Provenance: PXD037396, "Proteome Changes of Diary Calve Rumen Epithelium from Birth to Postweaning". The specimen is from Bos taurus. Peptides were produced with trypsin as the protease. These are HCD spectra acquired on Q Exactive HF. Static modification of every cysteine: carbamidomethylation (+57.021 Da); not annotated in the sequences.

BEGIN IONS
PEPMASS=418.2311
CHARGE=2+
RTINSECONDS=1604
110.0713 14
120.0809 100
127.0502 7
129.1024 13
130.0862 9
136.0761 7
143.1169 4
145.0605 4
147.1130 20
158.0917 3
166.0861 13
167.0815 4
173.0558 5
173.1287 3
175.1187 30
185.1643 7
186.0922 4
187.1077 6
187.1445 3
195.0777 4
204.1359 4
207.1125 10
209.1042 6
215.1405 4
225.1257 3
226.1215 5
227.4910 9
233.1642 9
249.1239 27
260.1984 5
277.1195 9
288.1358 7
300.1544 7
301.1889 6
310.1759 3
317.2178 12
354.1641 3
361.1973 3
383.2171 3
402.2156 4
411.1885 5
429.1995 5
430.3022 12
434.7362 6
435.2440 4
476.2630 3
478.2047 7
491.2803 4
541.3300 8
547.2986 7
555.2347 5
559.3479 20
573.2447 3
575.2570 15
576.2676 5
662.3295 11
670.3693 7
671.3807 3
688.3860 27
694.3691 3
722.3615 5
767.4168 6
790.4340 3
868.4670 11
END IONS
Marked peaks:
* 147.1130 = y1 +K
* 260.1984 = y2 +I
* 317.2178 = y3 +G
* 430.3022 = y4 +L
* 559.3479 = y5 +E
* 688.3860 = y6 +E
* 277.1195 = b2 +FE
* 576.2676 = b5 +ELG
* 129.1024 = y1-H2O
* 130.0862 = y1-NH3
* 541.3300 = y5-H2O
* 670.3693 = y6-H2O
* 249.1239 = a2
* 300.1544 = internal ELG
* 429.1995 = internal EELG
* 120.0809 = imm F
Rank 1: FEELGIK (high)
Chemical formula: C39H62N8O12
Monoisotopic mass: 834.4487 Da
Cleavages seen: 6 of 6
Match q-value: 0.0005
Protein's organism: Bos taurus
Stretches of unproven order: none